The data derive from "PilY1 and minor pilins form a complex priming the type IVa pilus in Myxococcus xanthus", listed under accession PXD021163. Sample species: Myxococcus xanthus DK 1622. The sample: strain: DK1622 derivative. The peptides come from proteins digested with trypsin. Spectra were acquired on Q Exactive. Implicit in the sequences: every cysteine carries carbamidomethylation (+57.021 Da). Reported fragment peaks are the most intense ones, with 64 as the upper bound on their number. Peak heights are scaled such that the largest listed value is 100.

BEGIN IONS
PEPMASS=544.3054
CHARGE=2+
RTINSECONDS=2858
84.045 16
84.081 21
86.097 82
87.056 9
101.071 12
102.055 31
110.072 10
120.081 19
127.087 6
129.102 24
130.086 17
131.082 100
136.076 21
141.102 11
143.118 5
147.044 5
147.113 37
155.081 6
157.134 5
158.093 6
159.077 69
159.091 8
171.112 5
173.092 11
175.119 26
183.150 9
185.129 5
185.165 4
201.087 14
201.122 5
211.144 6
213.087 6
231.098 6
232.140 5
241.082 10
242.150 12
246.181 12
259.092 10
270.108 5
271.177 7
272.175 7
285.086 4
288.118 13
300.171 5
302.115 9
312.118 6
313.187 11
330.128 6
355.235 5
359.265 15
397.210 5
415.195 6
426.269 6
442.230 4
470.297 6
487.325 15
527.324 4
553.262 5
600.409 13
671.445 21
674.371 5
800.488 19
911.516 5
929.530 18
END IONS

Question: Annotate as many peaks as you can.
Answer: y1 +K (147.113), y2 +V (246.181), y3 +L (359.265), y4 +Q (487.325), y5 +L (600.409), y6 +A (671.445), y7 +E (800.488), y8 +E (929.530), b2 +SA (159.077), b3 +E (288.118), y1-H2O (129.102), y1-NH3 (130.086), y4-NH3 (470.297), y8-H2O (911.516), b3-H2O (270.108), a2 (131.082), int AL-CO (157.134), int AE-CO (173.092), int AL (185.129), int AE (201.087), int EE-CO (231.098), int EE-H2O (241.082), int LQ (242.150), int EE (259.092), int AEE-H2O (312.118), int ALQ (313.187), int AEE (330.128), int LQL (355.235), int ALQL (426.269), int EALQ (442.230), imm. E-H2O (84.045), imm. K-NH3 (84.081), imm. L/I (86.097), imm. Q (101.071), imm. E (102.055)

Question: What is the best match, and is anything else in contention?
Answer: SAEEALQLVK [almost certain]

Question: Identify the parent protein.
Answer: Adventurous gliding motility protein (MXAN_2915, Q1D897), residues 652 to 661.